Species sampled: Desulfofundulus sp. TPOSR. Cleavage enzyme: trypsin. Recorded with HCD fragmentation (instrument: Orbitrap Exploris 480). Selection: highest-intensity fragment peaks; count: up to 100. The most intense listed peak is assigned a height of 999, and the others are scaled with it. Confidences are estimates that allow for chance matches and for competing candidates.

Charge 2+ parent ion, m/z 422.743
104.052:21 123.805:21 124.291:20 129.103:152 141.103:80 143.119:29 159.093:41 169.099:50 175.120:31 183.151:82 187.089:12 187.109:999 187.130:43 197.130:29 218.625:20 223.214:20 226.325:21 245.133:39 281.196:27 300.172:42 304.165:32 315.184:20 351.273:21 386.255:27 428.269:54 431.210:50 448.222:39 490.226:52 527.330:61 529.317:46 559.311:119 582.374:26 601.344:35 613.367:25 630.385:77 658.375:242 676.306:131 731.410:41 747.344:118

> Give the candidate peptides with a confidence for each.
KWLMVPA (90%)

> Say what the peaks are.
187.109 (y2 +PA); 315.184 (b2 +KW); 428.269 (b3 +L); 559.311 (b4 +M); 658.375 (b5 +V); 169.099 (y2-H2O); 630.385 (a5); 197.130 (internal VP); 245.133 (internal LM); 300.172 (internal WL); 104.052 (Imm-M); 159.093 (Imm-W)

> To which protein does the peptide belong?
Indolepyruvate ferredoxin oxidoreductase subunit alpha (GFC01_10485, A0A6N7IRK5, Desulfofundulus thermobenzoicus), residues 188 to 194 (not unique: other genes encoding it, 1).

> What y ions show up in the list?
y2.

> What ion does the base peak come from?
m/z 187.109 is y2: the last 2 residues (PA), charge 1+.

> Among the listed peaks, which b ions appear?
b2, b3, b4 and b5.